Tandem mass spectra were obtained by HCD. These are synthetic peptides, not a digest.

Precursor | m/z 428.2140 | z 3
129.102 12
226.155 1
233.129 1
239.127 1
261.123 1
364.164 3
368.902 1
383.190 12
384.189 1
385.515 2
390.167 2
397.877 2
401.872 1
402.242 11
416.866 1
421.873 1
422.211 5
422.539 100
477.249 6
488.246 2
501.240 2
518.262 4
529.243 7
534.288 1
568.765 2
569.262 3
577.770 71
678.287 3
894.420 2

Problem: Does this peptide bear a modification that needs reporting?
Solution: Yes: carbamidomethylation on C5 and carbamidomethylation on C8.

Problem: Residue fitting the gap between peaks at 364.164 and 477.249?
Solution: A residue mass of 113.084, that of leucine or isoleucine (L/I), matches the observed gap of 113.085.

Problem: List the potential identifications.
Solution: KPYEC[+57.0215]KIC[+57.0215]GK
Probability correct: 99%

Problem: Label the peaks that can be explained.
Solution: [(129.102, "y1-H2O"), (226.155, "b2"), (233.129, "int. PY-CO"), (239.127, "y4^2+"), (261.123, "int. PY"), (364.164, "y3"), (383.190, "y6^2+"), (385.515, "y9^3+"), (390.167, "int. PYE"), (422.211, "precursor-H2O^3+"), (422.539, "precursor-NH3^3+"), (477.249, "y4"), (501.240, "b4-NH3"), (518.262, "b4"), (529.243, "y8^2+"), (568.765, "b9^2+"), (569.262, "y9-NH3^2+"), (577.770, "y9^2+"), (678.287, "b5"), (894.420, "y7")]